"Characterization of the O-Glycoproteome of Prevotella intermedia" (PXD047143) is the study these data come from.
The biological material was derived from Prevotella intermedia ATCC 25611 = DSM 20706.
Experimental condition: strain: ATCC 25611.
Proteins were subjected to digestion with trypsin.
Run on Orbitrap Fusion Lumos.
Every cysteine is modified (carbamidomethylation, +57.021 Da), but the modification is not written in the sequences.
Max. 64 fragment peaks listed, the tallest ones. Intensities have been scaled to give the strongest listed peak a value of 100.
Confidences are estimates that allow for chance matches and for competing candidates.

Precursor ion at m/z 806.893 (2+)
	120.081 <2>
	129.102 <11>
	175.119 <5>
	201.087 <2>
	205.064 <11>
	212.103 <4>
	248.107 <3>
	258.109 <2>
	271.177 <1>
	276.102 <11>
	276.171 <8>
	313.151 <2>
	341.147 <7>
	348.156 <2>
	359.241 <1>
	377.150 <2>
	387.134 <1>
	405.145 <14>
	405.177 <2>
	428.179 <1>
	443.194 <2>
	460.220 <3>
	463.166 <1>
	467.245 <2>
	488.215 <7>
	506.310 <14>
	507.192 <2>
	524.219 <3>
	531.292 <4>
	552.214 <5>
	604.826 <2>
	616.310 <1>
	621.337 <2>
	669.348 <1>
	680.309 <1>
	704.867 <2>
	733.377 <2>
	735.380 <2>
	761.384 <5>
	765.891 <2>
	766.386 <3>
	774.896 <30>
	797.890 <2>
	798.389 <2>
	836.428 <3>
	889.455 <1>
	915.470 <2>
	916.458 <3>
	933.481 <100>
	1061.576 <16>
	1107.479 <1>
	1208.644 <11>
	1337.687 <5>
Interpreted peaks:
| m/z | ion |
|---|---|
| 175.119 | y1 |
| 359.241 | y3 |
| 506.310 | y4 |
| 621.337 | y5 |
| 735.380 | y6 |
| 836.428 | y7 |
| 933.481 | y8 |
| 467.245 | y8^2 |
| 1061.576 | y9 |
| 531.292 | y9^2 |
| 1208.644 | y10 |
| 604.826 | y10^2 |
| 1337.687 | y11 |
| 669.348 | y11^2 |
| 704.867 | y12^2 |
| 733.377 | y13^2 |
| 205.064 | b2 |
| 276.102 | b3 |
| 405.145 | b4 |
| 552.214 | b5 |
| 680.309 | b6 |
| 1107.479 | b10 |
| 271.177 | y2-NH3 |
| 915.470 | y8-H2O |
| 916.458 | y8-NH3 |
| 212.103 | b3-CH4SO |
| 341.147 | b4-CH4SO |
| 387.134 | b4-H2O |
| 616.310 | b6-CH4SO |
| 488.215 | b9-NH3^2 |
| 248.107 | a3 |
| 377.150 | a4 |
| 524.219 | a5 |
| 774.896 | p-CH4SO^2 |
| 797.890 | p-H2O^2 |
| 798.389 | p-NH3^2 |
| 201.087 | int. AE |
| 258.109 | int. GAE |
| 276.171 | int. FK |
| 313.151 | int. PTN |
| 348.156 | int. AEF |
| 405.177 | int. GAEF |
| 428.179 | int. PTND |
| 120.081 | imm F |
Peptide call: M[Oxidation]GAEFKPTNDFALR (confidence 0.99)
Mods: oxidation on M1; Molecular formula: C71H109N19O22S; Calculated mass: 1611.7715 Da; Intensity explained: 91%; Cleavages seen: 12 of 13; Protein's organism: Prevotella intermedia; Residues whose order the peaks leave open: A12-L13